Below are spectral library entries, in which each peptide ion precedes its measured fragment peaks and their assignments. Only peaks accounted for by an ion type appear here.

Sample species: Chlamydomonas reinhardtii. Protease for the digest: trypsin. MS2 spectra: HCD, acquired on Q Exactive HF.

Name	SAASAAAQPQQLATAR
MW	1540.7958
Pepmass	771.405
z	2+
m/z	rel. int.	label
115.09	2	internal AA-CO
131.08	7	a2
143.08	4	internal AA
159.08	20	b2
175.12	8	y1
200.10	5	internal AQ
212.10	12	b3-H2O
214.12	2	internal AAA
230.11	22	b3
246.16	6	y2
271.14	3	internal AAQ
299.14	20	b4-H2O
301.15	14	internal AASA
317.15	6	b4
342.18	3	internal AAAQ
347.20	5	y3
354.18	9	internal QPQ
370.17	21	b5-H2O
388.18	11	b5
418.24	8	y4
441.21	18	b6-H2O
442.75	3	y8++
459.22	9	b6
467.26	2	internal PQQL
512.24	5	b7-H2O
530.26	7	b7
531.33	4	y5
787.44	4	y7
867.48	3	y8-NH3
884.49	100	y8
994.54	3	y9-H2O
1012.55	27	y9
1083.59	31	y10
1154.63	22	y11
1312.70	5	y13
$$$$
Posterior probability: 99%

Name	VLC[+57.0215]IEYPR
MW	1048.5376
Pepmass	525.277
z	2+
m/z	rel. int.	label
133.04	46	imm. C(cam)
136.08	32	imm. Y
158.09	7	y1-NH3
175.12	29	y1
185.16	100	a2
213.16	17	b2
246.13	38	internal LC[+57.0215]-CO
255.14	35	y2-NH3
272.17	20	y2
274.12	19	internal LC[+57.0215]
373.19	15	b3
403.16	14	internal C[+57.0215]IE
435.23	33	y3
564.28	49	y4
677.36	43	y5
837.39	89	y6
950.48	9	y7
$$$$
Posterior probability: 99%